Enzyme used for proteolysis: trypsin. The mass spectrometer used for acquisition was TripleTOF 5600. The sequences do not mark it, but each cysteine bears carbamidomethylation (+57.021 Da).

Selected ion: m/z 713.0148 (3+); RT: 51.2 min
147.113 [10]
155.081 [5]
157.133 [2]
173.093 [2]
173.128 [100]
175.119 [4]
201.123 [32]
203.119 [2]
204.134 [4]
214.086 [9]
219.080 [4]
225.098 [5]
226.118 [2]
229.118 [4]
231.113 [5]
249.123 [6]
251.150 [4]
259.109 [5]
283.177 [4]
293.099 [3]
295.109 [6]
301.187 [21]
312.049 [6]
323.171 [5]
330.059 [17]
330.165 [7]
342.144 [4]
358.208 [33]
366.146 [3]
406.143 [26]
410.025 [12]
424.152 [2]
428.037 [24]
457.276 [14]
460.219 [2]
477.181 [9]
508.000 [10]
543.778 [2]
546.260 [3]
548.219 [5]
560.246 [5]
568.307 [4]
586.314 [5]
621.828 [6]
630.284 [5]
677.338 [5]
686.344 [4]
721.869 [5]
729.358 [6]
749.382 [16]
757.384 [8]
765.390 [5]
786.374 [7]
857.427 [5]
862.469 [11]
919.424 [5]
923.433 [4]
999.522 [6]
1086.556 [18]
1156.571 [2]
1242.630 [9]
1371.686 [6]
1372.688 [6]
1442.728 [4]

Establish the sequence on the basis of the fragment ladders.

The precursor sits at m/z 713.0148 with charge 3+, so the neutral mass is 2136.023 Da.

y series from the C-terminal end, starting value H2O + H+ (19.018):
y1 147.113: +128.095 = K
y2 204.134: +57.021 = G
y3 301.187: +97.053 = P
y4 358.208: +57.021 = G
y5 457.276: +99.068 = V
y6 586.314: +129.038 = E
y7 749.382: +163.068 = Y
y8 862.469: +113.087 = L/I
y9 999.522: +137.053 = H
y10 1086.556: +87.034 = S
y(n) 1371.686: +285.130 = maybe E + R, or V + W; order not shown
y(n) 1442.728: +71.042 = A
MH+ minus the last y ion: 694.30 = an unassigned stretch

Reading from the N-terminal end, the b series starts at a proton (1.007):
b2 201.123: +200.116 = maybe L/I + S, or T + V; order not shown
b3 330.165: +129.042 = E

The complement of y 1442.728 lies 365.14 from b 330.165: an unassigned stretch

Putting the steps together: [200.116]E[365.14]A[285.130]SHLYEVGPGK. This is not a full sequence. Leu and Ile weigh the same, so both are written L.

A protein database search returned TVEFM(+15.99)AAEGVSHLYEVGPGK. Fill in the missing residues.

200.116 Da is TV, whose residues add up to 200.116.
365.14 Da is FM(+15.99)A, whose residues add up to 365.141.
285.130 Da is EGV, whose residues add up to 285.132.
Whole peptide: calculated 2136.020 Da, measured 2136.023.

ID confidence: 0.99
What each peak is: [(147.113, "y1"), (155.081, "int GP"), (173.128, "a2"), (201.123, "b2"), (204.134, "y2"), (219.080, "int M(+15.99)A"), (225.098, "int SH"), (229.118, "int VE"), (251.150, "int HL"), (283.177, "y3-H2O"), (295.109, "int FM(+15.99)"), (301.187, "y3"), (330.165, "b3"), (358.208, "y4"), (366.146, "int FM(+15.99)A"), (406.143, "int EFM(+15.99)-H2O"), (424.152, "int EFM(+15.99)"), (457.276, "y5"), (543.778, "y10^2"), (568.307, "y6-H2O"), (586.314, "y6"), (621.828, "y12^2"), (677.338, "y13-H2O^2"), (686.344, "y13^2"), (721.869, "y14^2"), (749.382, "y7"), (757.384, "y15^2"), (862.469, "y8"), (999.522, "y9"), (1086.556, "y10"), (1371.686, "y13"), (1372.688, "y13 13C"), (1442.728, "y14")]